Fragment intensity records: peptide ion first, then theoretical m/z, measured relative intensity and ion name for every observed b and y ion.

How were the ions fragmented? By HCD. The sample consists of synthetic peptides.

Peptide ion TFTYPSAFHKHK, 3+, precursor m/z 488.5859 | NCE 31
147.113 7 y1
249.123 23 b2
275.166 1 y4++
284.172 12 y2
350.171 4 b3
384.219 2 y6++
412.267 4 y3
427.735 5 y7++
476.262 100 y8++
549.326 6 y4
557.793 16 y9++
608.317 14 y10++
681.851 2 y11++
696.394 5 y5
767.431 5 y6
854.463 9 y7
951.516 33 y8

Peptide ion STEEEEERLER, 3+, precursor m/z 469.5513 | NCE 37
175.119 58 y1
189.087 19 b2
287.177 21 y4++
304.162 11 y2
351.698 42 y5++
416.220 23 y6++
417.246 19 y3
480.741 40 y7++
545.262 70 y8++
573.347 1 y4
609.784 100 y9++
660.307 19 y10++

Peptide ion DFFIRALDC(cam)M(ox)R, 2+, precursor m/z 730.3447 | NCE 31
175.119 18 y1
263.103 18 b2
410.171 20 b3
482.185 49 y3
523.255 1 b4
597.212 6 y4
599.297 1 y9++
672.831 67 y10++
679.356 11 b5
710.296 4 y5
781.333 9 y6
863.477 18 b7
978.504 100 b8
1138.535 6 b9

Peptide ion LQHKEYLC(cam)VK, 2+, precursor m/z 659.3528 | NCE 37
147.113 84 y1
242.150 31 b2
246.181 53 y2
379.209 59 b3
400.208 4 b6++
406.212 89 y3
456.751 9 b7++
470.252 4 y7++
507.304 7 b4
519.296 35 y4
538.781 92 y8++
636.346 21 b5
682.359 54 y5
799.410 19 b6
811.402 100 y6
912.494 11 b7
939.497 99 y7
1072.524 11 b8
1076.556 53 y8

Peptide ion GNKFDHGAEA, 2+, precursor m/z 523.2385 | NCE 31
172.072 19 b2
219.098 18 y2
350.164 9 b6++
378.675 30 b7++
414.193 29 b8++
437.706 26 y8++
478.715 100 b9++
484.215 28 y5
494.728 16 y9++
599.242 16 y6
699.321 16 b6
746.310 49 y7
756.342 13 b7
827.379 27 b8
874.405 16 y8
956.422 12 b9

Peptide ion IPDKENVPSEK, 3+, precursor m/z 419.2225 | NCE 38
147.113 22 y1
211.144 1 b2
230.624 5 y4++
276.155 14 y2
363.187 27 y3
460.240 100 y4
465.748 5 y8++
523.262 4 y9++
559.309 8 y5
571.788 3 y10++
673.352 8 y6
697.352 2 b6
802.394 10 y7
930.489 5 y8
1045.516 4 y9